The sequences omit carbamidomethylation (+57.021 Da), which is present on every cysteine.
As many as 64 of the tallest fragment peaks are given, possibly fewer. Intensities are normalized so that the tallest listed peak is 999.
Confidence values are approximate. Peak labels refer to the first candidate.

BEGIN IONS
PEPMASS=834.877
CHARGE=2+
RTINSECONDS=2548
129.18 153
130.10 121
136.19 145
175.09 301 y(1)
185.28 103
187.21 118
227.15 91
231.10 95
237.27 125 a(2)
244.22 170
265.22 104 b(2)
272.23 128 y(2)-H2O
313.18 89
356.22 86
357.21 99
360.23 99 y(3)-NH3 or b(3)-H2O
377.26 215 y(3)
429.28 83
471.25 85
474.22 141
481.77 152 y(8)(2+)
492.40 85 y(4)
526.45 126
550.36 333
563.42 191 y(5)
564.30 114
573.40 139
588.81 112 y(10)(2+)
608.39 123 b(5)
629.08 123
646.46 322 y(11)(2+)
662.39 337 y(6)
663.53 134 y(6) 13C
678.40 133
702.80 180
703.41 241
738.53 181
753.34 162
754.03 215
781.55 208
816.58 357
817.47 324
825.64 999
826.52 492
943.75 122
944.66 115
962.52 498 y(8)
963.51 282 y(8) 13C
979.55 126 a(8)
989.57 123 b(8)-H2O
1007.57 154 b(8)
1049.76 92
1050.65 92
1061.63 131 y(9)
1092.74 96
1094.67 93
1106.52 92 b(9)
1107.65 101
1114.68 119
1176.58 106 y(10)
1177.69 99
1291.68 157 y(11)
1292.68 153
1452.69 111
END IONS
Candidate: YTIDDVHYVADSDR
ID confidence: very strong
Other candidates: none in contention
Calculated mass: 1667.7427 Da
Share of listed intensity explained: 37%
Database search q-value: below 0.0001
Measured neutral mass: 1667.739 Da

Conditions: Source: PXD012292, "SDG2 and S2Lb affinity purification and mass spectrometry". Source species: Arabidopsis thaliana. Sample details: material: seedlings; time: 10 days old. Proteins were subjected to digestion with trypsin. The instrument used was Orbitrap Fusion. Low-resolution MS/MS; allow 0.5 m/z on fragment masses.